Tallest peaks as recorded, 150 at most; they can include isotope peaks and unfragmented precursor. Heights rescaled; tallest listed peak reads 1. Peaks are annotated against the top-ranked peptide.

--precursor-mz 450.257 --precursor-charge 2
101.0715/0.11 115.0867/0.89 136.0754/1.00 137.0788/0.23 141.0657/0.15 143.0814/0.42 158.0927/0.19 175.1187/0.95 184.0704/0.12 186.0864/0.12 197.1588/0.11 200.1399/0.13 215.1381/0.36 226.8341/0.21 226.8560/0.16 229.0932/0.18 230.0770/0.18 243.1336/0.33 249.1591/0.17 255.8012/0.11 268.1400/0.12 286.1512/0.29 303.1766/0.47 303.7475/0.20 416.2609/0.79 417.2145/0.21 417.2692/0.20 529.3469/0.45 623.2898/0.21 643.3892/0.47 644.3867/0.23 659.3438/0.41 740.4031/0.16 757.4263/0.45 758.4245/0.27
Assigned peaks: 175.1187 y1 +R; 303.1766 y2 +Q; 416.2609 y3 +I; 529.3469 y4 +L; 643.3892 y5 +N; 757.4263 y6 +N; 143.0814 b2 +AA; 158.0927 y1-NH3; 286.1512 y2-NH3; 740.4031 y6-NH3; 115.0867 a2; 186.0864 AN internal; 229.0932 NN internal; 101.0715 imm. Q; 644.3867 y5 isotope; 758.4245 y6 isotope
Match: AANNLIQR 99%
Theoretical neutral mass: 898.4985 Da
Explained intensity: 58%
Precursor neutral mass: 898.499 Da
Order not fixed by the main ion series: none

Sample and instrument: Organism: Drosophila melanogaster. Experimental condition: extract: affinity pull-down. Proteins were proteolysed with trypsin. Note that the data were acquired on Q Exactive with HCD fragmentation.